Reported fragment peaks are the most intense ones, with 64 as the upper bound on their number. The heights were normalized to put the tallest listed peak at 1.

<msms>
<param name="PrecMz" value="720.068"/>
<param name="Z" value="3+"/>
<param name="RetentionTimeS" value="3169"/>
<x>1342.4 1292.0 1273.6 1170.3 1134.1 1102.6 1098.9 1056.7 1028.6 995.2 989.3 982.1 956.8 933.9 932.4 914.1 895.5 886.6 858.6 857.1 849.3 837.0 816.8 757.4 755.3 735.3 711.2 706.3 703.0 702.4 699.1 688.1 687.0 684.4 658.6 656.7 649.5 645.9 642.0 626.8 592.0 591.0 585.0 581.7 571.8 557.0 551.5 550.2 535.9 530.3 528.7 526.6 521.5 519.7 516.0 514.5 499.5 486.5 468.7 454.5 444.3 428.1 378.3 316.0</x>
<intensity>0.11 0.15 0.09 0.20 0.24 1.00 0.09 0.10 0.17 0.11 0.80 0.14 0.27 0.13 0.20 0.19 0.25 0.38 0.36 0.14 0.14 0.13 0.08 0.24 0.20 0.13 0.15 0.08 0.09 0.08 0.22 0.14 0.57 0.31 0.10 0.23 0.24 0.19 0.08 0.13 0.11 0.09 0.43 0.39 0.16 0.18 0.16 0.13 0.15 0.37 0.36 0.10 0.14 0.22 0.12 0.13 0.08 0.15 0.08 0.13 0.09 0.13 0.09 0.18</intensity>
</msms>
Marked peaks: 519.7 b10-H2O^2+ | 528.7 b10^2+ | 530.3 b5 | 585.0 b11^2+ | 649.5 y5 | 687.0 y19^3+ | 702.4 y6-H2O | 755.3 b15^2+ | 757.4 b7 | 886.6 b8 | 932.4 y8 | 989.3 y9 | 1056.7 b10 | 1102.6 y10
Shortlist:
1. VPAFDKVEAVIGS[Formyl]PALFLEK: about even

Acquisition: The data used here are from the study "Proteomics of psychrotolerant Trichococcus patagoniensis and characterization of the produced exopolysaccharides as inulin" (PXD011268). Species: Trichococcus patagoniensis. Sample details: strain: DSM 18806T; material: cells; treatment: growth at 0 °C; extract: French press lysate, in-gel tryptic digest; fraction: gel slice d. Enzymatic digestion was performed using trypsin. Run on LTQ Orbitrap, fragmented with CID. The fragment scans are low resolution (about ±0.5 m/z).